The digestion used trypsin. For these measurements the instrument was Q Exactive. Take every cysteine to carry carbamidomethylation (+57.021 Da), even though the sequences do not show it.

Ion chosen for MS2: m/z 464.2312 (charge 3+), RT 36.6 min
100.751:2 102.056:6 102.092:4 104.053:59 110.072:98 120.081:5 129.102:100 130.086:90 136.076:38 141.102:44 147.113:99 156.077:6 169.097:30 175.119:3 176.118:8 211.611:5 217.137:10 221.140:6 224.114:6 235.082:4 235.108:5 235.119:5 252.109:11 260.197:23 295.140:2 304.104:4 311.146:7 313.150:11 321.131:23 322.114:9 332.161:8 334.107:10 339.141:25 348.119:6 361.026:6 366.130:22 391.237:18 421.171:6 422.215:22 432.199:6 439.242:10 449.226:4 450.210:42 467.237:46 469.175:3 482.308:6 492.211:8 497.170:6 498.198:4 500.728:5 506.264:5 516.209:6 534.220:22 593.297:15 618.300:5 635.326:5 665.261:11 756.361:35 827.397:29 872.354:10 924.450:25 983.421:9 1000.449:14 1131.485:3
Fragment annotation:
147.113  y(1) +K
260.197  y(2) +I
391.237  y(3) +M
506.264  y(4) +D
593.297  y(5) +S
756.361  y(6) +Y
827.397  y(7) +A
924.450  y(8) +P
467.237  b(4)
635.326  b(6) +PA
1000.449  b(9) +YSD
500.728  b(9)^2
1131.485  b(10) +M
129.102  y(1)-H2O
130.086  y(1)-NH3
313.150  b(3)-NH3
449.226  b(4)-H2O
450.210  b(4)-NH3
618.300  b(6)-NH3
983.421  b(9)-NH3
492.211  b(9)-NH3^2
439.242  a(4)
141.102  internal PA-CO
169.097  internal PA
224.114  internal NH-CO
235.108  internal AY
235.119  internal HP
252.109  internal NH
321.131  internal SNH-H2O
332.161  internal PAY
334.107  internal SDM
339.141  internal SNH
348.119  internal YSD-H2O
366.130  internal YSD
497.170  internal YSDM
534.220  internal PAYSD
665.261  internal PAYSDM
104.053  Imm-M
110.072  Imm-H
136.076  Imm-Y
Top hit: KSNHPAYSDMIK (0.99)
Elemental formula: C60H95N17O19S
Explained intensity: 87%
Backbone bonds with an ion: 8 of 11
Order not fixed by the main ion series: K1-H4